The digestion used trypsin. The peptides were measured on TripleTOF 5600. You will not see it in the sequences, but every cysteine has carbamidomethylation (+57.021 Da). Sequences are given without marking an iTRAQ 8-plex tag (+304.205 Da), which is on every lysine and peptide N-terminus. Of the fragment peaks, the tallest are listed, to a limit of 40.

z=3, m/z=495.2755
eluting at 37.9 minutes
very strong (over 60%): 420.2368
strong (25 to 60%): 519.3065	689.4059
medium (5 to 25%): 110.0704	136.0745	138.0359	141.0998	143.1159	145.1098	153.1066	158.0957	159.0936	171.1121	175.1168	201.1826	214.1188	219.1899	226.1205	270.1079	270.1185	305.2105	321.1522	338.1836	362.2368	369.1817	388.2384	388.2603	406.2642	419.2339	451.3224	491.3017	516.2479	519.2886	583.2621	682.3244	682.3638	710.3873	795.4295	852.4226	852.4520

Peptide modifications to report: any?
No, none.

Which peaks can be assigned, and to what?
175.12: y1 +R | 338.18: y2 +Y | 583.26: y4 +NM | 682.32: y5 +V | 795.43: y6 +L | 852.45: y7 +G | 420.24: b1 +D | 519.31: b2 +V | 689.41: b4 +IG | 158.10: y1-NH3 | 321.15: y2-NH3 | 491.30: a2 | 143.12: IG-CO internal | 171.11: IG internal | 214.12: VN internal | 136.07: Imm-Y | 305.21: cleaved tag

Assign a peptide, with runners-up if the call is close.
1. DVIGLVNMYR 0.99

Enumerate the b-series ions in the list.
b1, b2 and b4.

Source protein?
Alpha-galactosidase (Ahy_B10g101837, A0A444X0K5), residues 260 to 269.

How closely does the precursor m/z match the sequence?
Against the calculated m/z of 495.2797, the error is -8.4 ppm.